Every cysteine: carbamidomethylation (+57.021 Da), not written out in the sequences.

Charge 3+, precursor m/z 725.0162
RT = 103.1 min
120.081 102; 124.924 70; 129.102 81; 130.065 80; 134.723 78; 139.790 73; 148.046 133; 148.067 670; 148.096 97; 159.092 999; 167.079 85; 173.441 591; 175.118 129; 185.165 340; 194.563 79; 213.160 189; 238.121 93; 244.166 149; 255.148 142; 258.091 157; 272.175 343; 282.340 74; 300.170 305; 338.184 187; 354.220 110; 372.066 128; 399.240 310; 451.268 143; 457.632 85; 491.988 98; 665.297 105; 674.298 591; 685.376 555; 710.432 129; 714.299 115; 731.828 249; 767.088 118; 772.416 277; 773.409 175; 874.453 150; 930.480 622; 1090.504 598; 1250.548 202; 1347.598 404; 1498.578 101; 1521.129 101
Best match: VLWLAENPCCGTSPHLYR
Confidence: secure, 99%
Alternatives: n/a
Elemental formula: C96H145N27O27S2
Monoisotopic mass: 2172.0245 Da
Matched intensity: 61%
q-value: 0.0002
Protein: Cilia- and flagella-associated protein 410 (Cfap410, Q8C6G1)
Species: Mus musculus
Neutral mass: 2172.027 Da
Peak identities: 175.118 [y1], 338.184 [y2], 451.268 [y3], 685.376 [y5], 772.416 [y6], 930.480 [y8], 1090.504 [y9], 1250.548 [y10], 1347.598 [y11], 674.298 [y11++], 213.160 [b2], 399.240 [b3], 665.297 [y11-H2O++], 185.165 [a2], 258.091 [internal PC], 272.175 [internal LW-CO], 300.170 [internal LW], 159.092 [imm(W)]

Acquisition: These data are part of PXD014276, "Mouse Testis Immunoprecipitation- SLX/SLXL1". The material is from Mus musculus. Conditions of this sample: material: testis lysate; treatment: SLX/SLXL1 antibody immunoprecipitation. Proteolytic enzyme: trypsin. Acquired with HCD fragmentation.